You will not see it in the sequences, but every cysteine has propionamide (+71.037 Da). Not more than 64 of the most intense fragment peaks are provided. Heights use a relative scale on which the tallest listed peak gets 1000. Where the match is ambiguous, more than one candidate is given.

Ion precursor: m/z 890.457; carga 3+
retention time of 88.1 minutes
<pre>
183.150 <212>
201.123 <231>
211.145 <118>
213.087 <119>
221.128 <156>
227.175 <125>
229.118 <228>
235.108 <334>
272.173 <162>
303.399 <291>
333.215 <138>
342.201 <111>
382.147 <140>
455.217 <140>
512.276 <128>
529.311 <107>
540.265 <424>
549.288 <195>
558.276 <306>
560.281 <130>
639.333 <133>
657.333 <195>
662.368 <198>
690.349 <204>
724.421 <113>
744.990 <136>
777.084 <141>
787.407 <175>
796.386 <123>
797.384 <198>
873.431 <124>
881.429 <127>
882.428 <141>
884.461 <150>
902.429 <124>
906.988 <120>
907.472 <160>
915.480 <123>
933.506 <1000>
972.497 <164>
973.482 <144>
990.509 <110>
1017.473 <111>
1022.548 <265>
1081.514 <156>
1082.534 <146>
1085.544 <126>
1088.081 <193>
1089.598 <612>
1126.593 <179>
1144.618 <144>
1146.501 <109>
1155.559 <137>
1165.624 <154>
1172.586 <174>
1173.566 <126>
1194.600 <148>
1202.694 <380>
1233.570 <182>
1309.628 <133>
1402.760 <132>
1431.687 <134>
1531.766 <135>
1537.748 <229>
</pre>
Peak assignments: y5 (724.421), y8 +HQH (1126.593), y10 +YL (1402.760), y11 +E (1531.766), y14^2+ +QGL (915.480), y16^2+ +TL (1022.548), y17^2+ +M (1088.081), y18^2+ +L (1144.618), b2 +AY (235.108), b3 +M[+15.9949] (382.147), b16^2+ (973.482), y7-NH3 (972.497), p-H2O^3+ (884.461)
Likeliest peptide: AYM[+15.9949]LMTLQGLEYLHQHWILHR (90%)
Intensity explained: 18%
Bond coverage: 9 of 20
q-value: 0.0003
Protein: Cyclin-dependent kinase 7 (CDK7, P50613)
Protein's organism: Homo sapiens
Neutral mass: 2668.349 Da
Order not shown by the fragments: A1-Y2, T6-L7, Q8-L10, Y12-L13, H14-H16, W17-R21

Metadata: This one is from Homo sapiens. Experimental condition: material: anti-Flag immunoprecipitate from whole-cell lysate; extract: Flag affinity pull-down, SDS-PAGE gel bands. Enzymatic digestion was performed using trypsin. Which instrument and fragmentation? Q Exactive HF and HCD.